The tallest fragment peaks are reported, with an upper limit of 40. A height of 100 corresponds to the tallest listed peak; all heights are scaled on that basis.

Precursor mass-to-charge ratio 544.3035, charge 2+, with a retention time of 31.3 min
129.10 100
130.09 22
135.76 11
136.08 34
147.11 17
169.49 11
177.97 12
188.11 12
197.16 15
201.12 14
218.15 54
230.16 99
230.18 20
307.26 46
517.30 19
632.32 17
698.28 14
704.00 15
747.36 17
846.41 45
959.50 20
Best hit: KLVDDLADAK
Estimated confidence: 99%
Also possible: n/a
Formula: C47H82N12O17
Calculated monoisotopic mass: 1086.5921 Da
Bond coverage: 7 of 9
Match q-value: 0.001
Order taken from the database: L6-D8
Fragment annotation:
y1 147.11
y2 218.15
y5 517.30
y6 632.32
y7 747.36
y8 846.41
y9 959.50
y1-H2O 129.10
y1-NH3 130.09
y2-NH3 201.12

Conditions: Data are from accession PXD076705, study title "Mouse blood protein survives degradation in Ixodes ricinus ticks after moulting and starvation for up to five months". The sample originates from Ixodes ricinus. Experimental condition: material: whole tick protein extract (pooled ticks). Enzymatic digestion was performed using trypsin. Setup: Q Exactive HF, HCD.